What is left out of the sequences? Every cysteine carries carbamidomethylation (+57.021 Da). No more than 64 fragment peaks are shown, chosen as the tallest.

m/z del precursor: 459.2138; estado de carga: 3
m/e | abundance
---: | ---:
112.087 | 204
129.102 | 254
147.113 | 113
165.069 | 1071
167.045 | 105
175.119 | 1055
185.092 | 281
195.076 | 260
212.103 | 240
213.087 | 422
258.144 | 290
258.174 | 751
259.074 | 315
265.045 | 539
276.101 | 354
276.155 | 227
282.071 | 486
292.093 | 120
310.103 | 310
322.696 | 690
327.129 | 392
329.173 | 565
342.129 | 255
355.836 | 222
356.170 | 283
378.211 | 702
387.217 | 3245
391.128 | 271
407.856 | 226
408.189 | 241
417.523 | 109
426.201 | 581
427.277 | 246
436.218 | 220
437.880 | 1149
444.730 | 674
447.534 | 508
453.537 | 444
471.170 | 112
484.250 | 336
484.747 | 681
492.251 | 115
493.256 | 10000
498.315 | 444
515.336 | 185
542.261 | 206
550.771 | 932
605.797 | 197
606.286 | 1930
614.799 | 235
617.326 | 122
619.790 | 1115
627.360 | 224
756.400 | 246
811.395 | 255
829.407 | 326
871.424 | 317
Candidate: M(+15.99)QDPDEEALRR
Probability correct: 99%
Alternative assignments: nothing close
Elemental formula: C54H90N18O22S
Calculated monoisotopic mass: 1374.6198 Da
Mass error: -0.2 ppm
Intensity explained: 78%
Bonds covered: 8 of 10
Species: Homo sapiens
Neutral mass: 1374.620 Da
Matched peaks:
112.087 → immonium R-NH3
175.119 → y_1+
185.092 → int. DP-CO
212.103 → b_2-CH4SO+
213.087 → int. DP
258.174 → y_4++
259.074 → b_2-NH3+
276.101 → b_2+
322.696 → y_5++
327.129 → b_3-CH4SO+
329.173 → y_8+++
342.129 → int. PDE
378.211 → y_6-H2O++
387.217 → y_6++
391.128 → b_3+
427.277 → y_3-NH3+
436.218 → y_7-NH3++
437.880 → prec-CH4SO+++
444.730 → y_7++
453.537 → prec-NH3+++
471.170 → int. PDEE
484.250 → y_8-H2O++
484.747 → y_8-NH3++
493.256 → y_8++
498.315 → y_4-NH3+
515.336 → y_4+
542.261 → y_9-NH3++
550.771 → y_9++
605.797 → y_10-H2O++
606.286 → y_10-NH3++
614.799 → y_10++
627.360 → y_5-NH3+
756.400 → y_6-NH3+
871.424 → y_7-NH3+

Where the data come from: Taxon: Homo sapiens. Dissociation method: HCD.